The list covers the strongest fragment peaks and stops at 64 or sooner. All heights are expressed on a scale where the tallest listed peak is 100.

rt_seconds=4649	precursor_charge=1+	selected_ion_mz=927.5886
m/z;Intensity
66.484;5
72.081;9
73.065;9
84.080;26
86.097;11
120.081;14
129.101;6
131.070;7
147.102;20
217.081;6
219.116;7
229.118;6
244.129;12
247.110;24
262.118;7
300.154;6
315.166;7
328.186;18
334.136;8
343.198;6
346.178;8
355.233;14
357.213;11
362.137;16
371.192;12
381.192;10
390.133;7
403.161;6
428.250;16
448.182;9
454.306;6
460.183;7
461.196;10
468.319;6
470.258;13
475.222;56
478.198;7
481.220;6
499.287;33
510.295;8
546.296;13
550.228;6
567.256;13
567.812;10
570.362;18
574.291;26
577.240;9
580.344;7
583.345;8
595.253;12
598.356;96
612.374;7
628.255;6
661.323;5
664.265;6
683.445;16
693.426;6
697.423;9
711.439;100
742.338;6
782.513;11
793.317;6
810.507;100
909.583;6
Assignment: KDLAAVLVV
P(correct): 0.99
PTMs: none
Molecular formula: C43H78N10O12
Theoretical neutral mass: 926.5801 Da
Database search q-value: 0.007
Measured neutral mass: 926.581 Da
Order not shown by the fragments: K1-D2
Ion assignments: 711.439 = b7, 810.507 = b8, 598.356 = b6, 499.287 = b5, 84.080 = immonium K-NH3, 570.362 = a6, 683.445 = a7, 428.250 = b4, 355.233 = LAAV internal, 371.192 = DLAA internal, 244.129 = b2, 782.513 = a8, 86.097 = immonium L/I, 357.213 = b3, 72.081 = immonium V, 580.344 = b6-H2O, 229.118 = DL internal, 909.583 = parent-H2O, 300.154 = DLA internal, 693.426 = b7-H2O
Likely also present: GEFGGFSEV (1+, m/z 928.41): 334.136 = b3, 448.182 = b5, 595.253 = b6, 742.338 = y7

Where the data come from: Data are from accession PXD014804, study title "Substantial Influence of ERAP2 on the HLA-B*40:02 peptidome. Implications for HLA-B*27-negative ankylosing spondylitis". The origin of the sample is Homo sapiens. Protease: none. Spectra were acquired by HCD fragmentation; the instrument was Q Exactive.